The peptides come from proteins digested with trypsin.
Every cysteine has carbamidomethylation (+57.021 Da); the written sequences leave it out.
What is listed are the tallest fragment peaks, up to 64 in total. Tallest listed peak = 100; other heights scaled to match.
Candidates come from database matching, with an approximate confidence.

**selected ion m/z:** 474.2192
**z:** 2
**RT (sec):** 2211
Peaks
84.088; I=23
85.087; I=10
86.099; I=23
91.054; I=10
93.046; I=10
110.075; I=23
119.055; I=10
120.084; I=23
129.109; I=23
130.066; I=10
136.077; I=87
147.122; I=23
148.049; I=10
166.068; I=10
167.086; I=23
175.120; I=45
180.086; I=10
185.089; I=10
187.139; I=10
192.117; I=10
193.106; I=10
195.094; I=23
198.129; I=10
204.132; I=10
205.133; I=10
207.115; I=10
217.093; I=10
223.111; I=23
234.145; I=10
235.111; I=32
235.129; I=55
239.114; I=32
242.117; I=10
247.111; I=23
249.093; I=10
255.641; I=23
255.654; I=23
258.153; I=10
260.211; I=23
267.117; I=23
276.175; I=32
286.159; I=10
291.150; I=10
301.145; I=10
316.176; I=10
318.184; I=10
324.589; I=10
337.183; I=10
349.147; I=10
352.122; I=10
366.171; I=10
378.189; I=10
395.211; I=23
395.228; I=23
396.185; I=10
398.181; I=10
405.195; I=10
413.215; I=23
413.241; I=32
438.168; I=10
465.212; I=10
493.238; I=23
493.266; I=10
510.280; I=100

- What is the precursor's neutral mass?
  With 1.00728 as the proton mass, (m/z − 1.00728) × 2 = 946.424 Da.

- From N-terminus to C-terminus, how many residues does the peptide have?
  The peptide is 7 residues long.

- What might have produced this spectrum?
  (pyro)-QYYPHTR
Assignment confidence: very high, 99%

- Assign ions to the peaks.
  y4 at 510.280, imm. Y at 136.077, y1 at 175.120, y2 at 276.175, imm. H at 110.075, a2 at 247.111, y4^2+ at 255.641, y3-H2O at 395.211, y3 at 413.215, y4-NH3 at 493.238, y2-H2O at 258.153, y5^2+ at 337.183, y3-NH3 at 396.185, int YPH at 398.181, b3 at 438.168, precursor-H2O^2+ at 465.212

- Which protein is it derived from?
  Uncharacterized protein HP_0396 (HP_0396, O25157, Helicobacter pylori), residues 481 to 487.

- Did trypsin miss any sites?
  It has none.